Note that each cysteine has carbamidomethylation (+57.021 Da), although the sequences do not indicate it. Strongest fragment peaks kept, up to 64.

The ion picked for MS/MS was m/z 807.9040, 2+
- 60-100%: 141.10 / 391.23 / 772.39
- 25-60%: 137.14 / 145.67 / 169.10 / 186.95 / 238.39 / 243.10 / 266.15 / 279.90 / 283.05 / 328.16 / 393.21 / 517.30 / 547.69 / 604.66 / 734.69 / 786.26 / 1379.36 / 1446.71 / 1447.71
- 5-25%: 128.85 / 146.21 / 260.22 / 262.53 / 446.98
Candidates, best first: {"APPAQLSSEDLDPFK": 0.90}
PTMs: none
Bonds covered: 4 of 14
Protein's organism: Sparus aurata
Precursor neutral mass: 1613.793 Da
Order taken from the database: A4-D12, P13-K15
Interpreted peaks: 391.23 = y3 | 1446.71 = y13 | 772.39 = y14++ | 169.10 = b2 | 266.15 = b3 | 141.10 = a2 | 1447.71 = y13 13C

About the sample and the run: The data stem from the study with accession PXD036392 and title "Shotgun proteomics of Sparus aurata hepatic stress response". Species of origin: Sparus aurata. Sample details: material: liver; trial: overcrowding; time: 54 days. The peptides result from digestion with trypsin. For these measurements the instrument was Q Exactive.